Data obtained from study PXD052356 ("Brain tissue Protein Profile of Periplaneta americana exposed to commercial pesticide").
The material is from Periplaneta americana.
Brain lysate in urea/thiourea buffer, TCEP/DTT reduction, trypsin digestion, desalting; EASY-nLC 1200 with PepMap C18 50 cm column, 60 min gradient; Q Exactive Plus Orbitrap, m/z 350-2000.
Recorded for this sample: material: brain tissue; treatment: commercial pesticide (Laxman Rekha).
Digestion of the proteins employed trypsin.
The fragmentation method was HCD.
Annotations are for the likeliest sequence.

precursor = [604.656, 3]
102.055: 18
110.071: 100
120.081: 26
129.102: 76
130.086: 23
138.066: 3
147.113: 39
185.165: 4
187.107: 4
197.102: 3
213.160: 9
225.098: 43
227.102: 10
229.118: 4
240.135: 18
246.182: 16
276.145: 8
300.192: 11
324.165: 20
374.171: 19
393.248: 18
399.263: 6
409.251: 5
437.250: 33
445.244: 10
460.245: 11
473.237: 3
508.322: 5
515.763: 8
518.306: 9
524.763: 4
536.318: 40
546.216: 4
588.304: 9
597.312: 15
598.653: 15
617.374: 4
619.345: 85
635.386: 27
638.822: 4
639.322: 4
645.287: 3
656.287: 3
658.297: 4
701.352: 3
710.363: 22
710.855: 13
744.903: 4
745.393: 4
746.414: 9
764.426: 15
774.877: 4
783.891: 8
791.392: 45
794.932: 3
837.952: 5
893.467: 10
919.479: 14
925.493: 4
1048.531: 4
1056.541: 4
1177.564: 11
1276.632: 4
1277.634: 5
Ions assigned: 147.113 = y(1) | 246.182 = y(2) | 393.248 = y(3) | 619.345 = y(5) | 791.392 = y(7) | 919.479 = y(8) | 460.245 = y(8)^2+ | 1048.531 = y(9) | 524.763 = y(9)^2+ | 1177.564 = y(10) | 1276.632 = y(11) | 638.822 = y(11)^2+ | 744.903 = y(13)^2+ | 837.952 = y(15)^2+ | 225.098 = b(2) | 324.165 = b(3) | 437.250 = b(4) | 536.318 = b(5) | 635.386 = b(6) | 764.426 = b(7) | 893.467 = b(8) | 597.312 = b(11)^2+ | 710.363 = b(13)^2+ | 783.891 = b(14)^2+ | 129.102 = y(1)-H2O | 130.086 = y(1)-NH3 | 515.763 = y(9)-H2O^2+ | 518.306 = b(5)-H2O | 617.374 = b(6)-H2O | 746.414 = b(7)-H2O | 588.304 = b(11)-H2O^2+ | 701.352 = b(13)-H2O^2+ | 774.877 = b(14)-H2O^2+ | 197.102 = a(2) | 409.251 = a(4) | 508.322 = a(5) | 598.653 = p-H2O^3+ | 185.165 = VI-CO internal | 187.107 = SV internal | 213.160 = VI internal | 227.102 = PE internal | 229.118 = VE internal | 300.192 = SVI internal | 374.171 = PEF internal | 473.237 = PEFV internal | 102.055 = E immonium | 110.071 = H immonium | 120.081 = F immonium | 639.322 = y(11)^2+ isotope | 1277.634 = y(11) isotope
Candidate peptides:
1. HSVIVVEEKGDPEFVK (0.99)
Modified residues: none
Molecular formula: C82H130N20O26
Backbone bonds with an ion: 13 of 15
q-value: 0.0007
Protein match: Troponin T (TNT, Q9XZ71)
Protein positions: 22-37
Species: Periplaneta americana
Residues the ladder does not order: G10-D11, P12-E13